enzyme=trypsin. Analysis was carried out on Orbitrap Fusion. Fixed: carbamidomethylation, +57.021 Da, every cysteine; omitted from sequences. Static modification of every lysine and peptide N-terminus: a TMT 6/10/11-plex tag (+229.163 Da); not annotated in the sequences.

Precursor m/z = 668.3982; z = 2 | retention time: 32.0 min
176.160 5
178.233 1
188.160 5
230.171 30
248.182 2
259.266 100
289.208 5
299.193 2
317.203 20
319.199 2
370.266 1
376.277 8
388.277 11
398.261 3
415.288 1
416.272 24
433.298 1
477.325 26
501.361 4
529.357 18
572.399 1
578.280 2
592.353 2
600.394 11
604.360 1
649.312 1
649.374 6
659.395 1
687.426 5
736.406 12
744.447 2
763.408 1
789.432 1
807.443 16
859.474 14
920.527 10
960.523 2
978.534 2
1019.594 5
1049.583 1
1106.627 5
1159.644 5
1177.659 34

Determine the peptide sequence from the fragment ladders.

Neutral precursor mass: 1334.782 Da, from m/z 668.3982 at charge 2+.

y ions in order from the C-terminus, measured from water plus a proton (19.018):
y1 376.277: +357.259 = K(+229.16)
y2 477.325: +101.048 = T
y3 592.353: +115.028 = D
y4 649.374: +57.021 = G
y5 736.406: +87.032 = S
y6 807.443: +71.037 = A
y7 920.527: +113.084 = L/I
y8 1019.594: +99.067 = V
Remaining mass between the last y ion and MH+: 316.20 = S with the terminal +229.16

Starting from a proton (1.007), the b series reads from the N-terminus:
b1 317.203: +316.196 = S with the terminal +229.16
b2 416.272: +99.069 = V
b3 529.357: +113.085 = L/I
b4 600.394: +71.037 = A
b5 687.426: +87.032 = S
b6 744.447: +57.021 = G
b7 859.474: +115.027 = D
b8 960.523: +101.049 = T
Subtract the last b ion from the whole peptide (MH+, less water): 357.26 = K(+229.16)

The match is the peptide SVIASGDTK. Its calculated mass is 1334.781 Da. The steps do not tell L from I, so the letters chosen there are not shown by the ladders.

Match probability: 0.99
Identified fragments: intact tag = 230.171, a1 = 289.208, b1 = 317.203, y1 = 376.277, a2 = 388.277, b2-H2O = 398.261, b2 = 416.272, y2 = 477.325, a3 = 501.361, b3 = 529.357, a4 = 572.399, y3 = 592.353, b4 = 600.394, y4 = 649.374, p-H2O++ = 659.395, b5 = 687.426, y5 = 736.406, b6 = 744.447, y6-H2O = 789.432, y6 = 807.443, b7 = 859.474, y7 = 920.527, b8 = 960.523, y8 = 1019.594